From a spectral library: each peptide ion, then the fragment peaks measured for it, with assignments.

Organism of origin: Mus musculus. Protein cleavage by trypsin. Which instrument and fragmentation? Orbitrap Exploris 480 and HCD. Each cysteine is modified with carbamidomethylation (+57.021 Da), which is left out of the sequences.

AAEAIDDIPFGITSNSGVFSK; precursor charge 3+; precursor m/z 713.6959
1) [110.072,382]
2) [115.087,328] a2
3) [120.081,675] F immonium
4) [129.102,262] y1-18
5) [136.076,254]
6) [143.082,495] b2
7) [143.117,124]
8) [147.113,168] y1
9) [175.119,182]
10) [185.165,162]
11) [188.074,129]
12) [201.087,188] internal AE
13) [215.140,127] internal IT
14) [217.135,181] internal PF-28
15) [221.128,120]
16) [233.095,271]
17) [234.146,127] y2
18) [245.129,220] internal PF
19) [261.090,614]
20) [272.125,466] b3
21) [302.151,319] internal PFG
22) [343.160,420] b4
23) [344.147,208] internal IDD
24) [374.175,146]
25) [381.215,269] y3
26) [387.240,153]
27) [415.180,169]
28) [426.750,122]
29) [456.244,167] b5
30) [475.276,467]
31) [537.306,153] y5
32) [624.336,286] y6
33) [628.873,312]
34) [660.378,150]
35) [670.848,489] y13^2
36) [686.293,491] b7
37) [696.400,174]
38) [722.341,378]
39) [728.367,119]
40) [738.382,350] y7
41) [739.397,117]
42) [750.716,122]
43) [755.441,125]
44) [771.388,146] a8
45) [794.056,127]
46) [799.383,428] b8
47) [804.420,182]
48) [825.410,725] y8
49) [852.498,266]
50) [864.125,122]
51) [864.443,272]
52) [883.479,160]
53) [905.951,390]
54) [920.460,213]
55) [926.460,999] y9
56) [949.548,290]
57) [970.503,138]
58) [1040.534,116]
59) [1096.561,408] y11
60) [1100.537,182] b11
61) [1243.628,116] y12
62) [1244.610,191]
63) [1340.667,358] y13
64) [1341.688,197]
Conf.: near certain

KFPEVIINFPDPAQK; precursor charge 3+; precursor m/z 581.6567
1) [110.071,478]
2) [120.081,999] F immonium
3) [129.102,462] y1-18
4) [130.086,175] y1-17
5) [143.118,183]
6) [147.113,265] y1
7) [183.151,110]
8) [185.165,360]
9) [199.181,150]
10) [201.124,340]
11) [213.087,122]
12) [213.160,275]
13) [215.140,124]
14) [228.133,154]
15) [234.146,110]
16) [252.110,136]
17) [256.153,134]
18) [256.203,142]
19) [274.123,141]
20) [275.173,119] y2
21) [297.157,145] internal PAQ
22) [326.171,199] internal PEV
23) [328.175,280] y6^2
24) [365.195,123]
25) [374.241,169]
26) [439.255,229] internal PEVI
27) [443.261,805] y4
28) [511.301,442]
29) [558.287,108] y5
30) [576.314,135]
31) [601.336,298] b5
32) [624.385,285]
33) [655.342,979] y6
34) [657.750,122]
35) [679.354,153]
36) [699.325,135]
37) [708.274,210]
38) [708.828,150]
39) [709.348,198]
40) [714.421,576] b6
41) [722.280,239]
42) [736.656,142]
43) [742.337,179]
44) [758.301,125]
45) [765.384,137]
46) [769.364,140]
47) [778.428,200]
48) [790.411,185] b14-17^2
49) [792.310,348]
50) [801.312,447]
51) [802.409,163] y7
52) [810.482,124] b7-17
53) [827.503,158] b7
54) [836.849,196]
55) [851.378,252]
56) [877.490,162]
57) [881.412,126]
58) [907.393,137]
59) [910.440,131]
60) [916.455,264] y8
61) [941.544,390] b8
62) [942.560,178]
63) [1001.463,168]
64) [1012.525,122]
Conf.: near certain